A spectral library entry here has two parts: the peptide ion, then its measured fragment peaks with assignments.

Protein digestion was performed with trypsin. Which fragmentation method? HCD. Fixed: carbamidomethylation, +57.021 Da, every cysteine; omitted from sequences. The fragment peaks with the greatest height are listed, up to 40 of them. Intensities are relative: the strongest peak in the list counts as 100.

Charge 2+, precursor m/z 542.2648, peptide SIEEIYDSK
125.071 (rel. int. 9)
129.102 (rel. int. 86) (y1-H2O)
130.086 (rel. int. 32) (y1-NH3)
136.076 (rel. int. 40) (imm Y)
147.113 (rel. int. 48) (y1)
153.066 (rel. int. 27)
156.077 (rel. int. 17)
159.059 (rel. int. 25)
170.093 (rel. int. 67)
171.077 (rel. int. 10)
173.129 (rel. int. 100) (a2)
184.044 (rel. int. 12)
201.123 (rel. int. 18) (b2)
209.104 (rel. int. 10)
218.097 (rel. int. 24)
229.064 (rel. int. 10)
234.145 (rel. int. 14) (y2)
235.119 (rel. int. 9)
253.129 (rel. int. 31)
260.196 (rel. int. 13)
324.133 (rel. int. 15)
349.173 (rel. int. 10) (y3)
435.164 (rel. int. 10)
453.172 (rel. int. 15)
488.285 (rel. int. 11)
506.893 (rel. int. 17)
507.225 (rel. int. 10)
512.235 (rel. int. 17) (y4)
531.765 (rel. int. 19)
567.281 (rel. int. 11)
624.796 (rel. int. 18)
625.311 (rel. int. 16)
651.349 (rel. int. 11)
652.346 (rel. int. 11)
680.313 (rel. int. 20)
689.320 (rel. int. 13)
811.377 (rel. int. 35)
883.405 (rel. int. 25) (y7)
924.463 (rel. int. 17)
925.460 (rel. int. 24)
Estimated confidence: 0.99

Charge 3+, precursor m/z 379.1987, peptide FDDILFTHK
120.070 (rel. int. 3)
120.081 (rel. int. 100) (imm F)
120.092 (rel. int. 4)
129.102 (rel. int. 14) (y1-H2O)
130.086 (rel. int. 27) (y1-NH3)
147.113 (rel. int. 16) (y1)
156.077 (rel. int. 4)
157.097 (rel. int. 9)
175.107 (rel. int. 16)
185.056 (rel. int. 4)
185.093 (rel. int. 4)
199.181 (rel. int. 4)
201.123 (rel. int. 13)
203.067 (rel. int. 4) (DD-CO internal)
203.103 (rel. int. 10)
221.128 (rel. int. 4) (FT-CO internal)
231.061 (rel. int. 4) (DD internal)
233.165 (rel. int. 10) (LF-CO internal)
235.109 (rel. int. 3) (a2)
239.115 (rel. int. 8) (TH internal)
249.123 (rel. int. 3) (FT internal)
261.160 (rel. int. 9) (LF internal)
263.104 (rel. int. 4) (b2)
266.162 (rel. int. 6) (y2-H2O)
284.172 (rel. int. 12) (y2)
294.182 (rel. int. 22)
319.947 (rel. int. 2)
344.146 (rel. int. 5) (DDI internal)
347.701 (rel. int. 7)
385.222 (rel. int. 7) (y3)
407.269 (rel. int. 6)
463.222 (rel. int. 5)
487.081 (rel. int. 3)
502.973 (rel. int. 2)
520.177 (rel. int. 2)
532.289 (rel. int. 13) (y4)
554.335 (rel. int. 20)
645.373 (rel. int. 16) (y5)
655.383 (rel. int. 9)
787.362 (rel. int. 2)
Estimated confidence: 0.99

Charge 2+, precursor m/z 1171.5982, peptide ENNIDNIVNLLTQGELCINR
175.119 (rel. int. 13) (y1)
226.083 (rel. int. 12) (b2-H2O)
229.093 (rel. int. 12) (NN internal)
244.094 (rel. int. 21) (b2)
289.163 (rel. int. 18) (y2)
340.125 (rel. int. 20) (b3-H2O)
343.161 (rel. int. 12) (NID internal)
358.138 (rel. int. 33) (b3)
402.247 (rel. int. 19) (y3)
408.188 (rel. int. 14)
425.210 (rel. int. 17)
453.207 (rel. int. 16) (b4-H2O)
471.220 (rel. int. 14) (b4)
562.281 (rel. int. 36) (y4)
666.232 (rel. int. 14)
675.364 (rel. int. 16) (y5)
683.267 (rel. int. 16) (b6-NH3)
700.292 (rel. int. 13) (b6)
768.364 (rel. int. 17)
778.348 (rel. int. 12)
779.318 (rel. int. 12)
795.359 (rel. int. 28) (b7-H2O)
796.349 (rel. int. 36) (b7-NH3)
813.371 (rel. int. 17) (b7)
861.422 (rel. int. 50) (y7)
912.446 (rel. int. 15) (b8)
989.484 (rel. int. 39) (y8)
1090.534 (rel. int. 84) (y9)
1122.536 (rel. int. 12) (b10-NH3)
1203.611 (rel. int. 85) (y10)
1316.688 (rel. int. 44) (y11)
1430.745 (rel. int. 100) (y12)
1432.727 (rel. int. 16)
1529.817 (rel. int. 95) (y13)
1540.772 (rel. int. 12)
1643.867 (rel. int. 14)
1756.933 (rel. int. 15) (y15)
1757.923 (rel. int. 18) (y15 isotope)
1816.949 (rel. int. 11)
1871.966 (rel. int. 38) (y16)
Estimated confidence: 0.99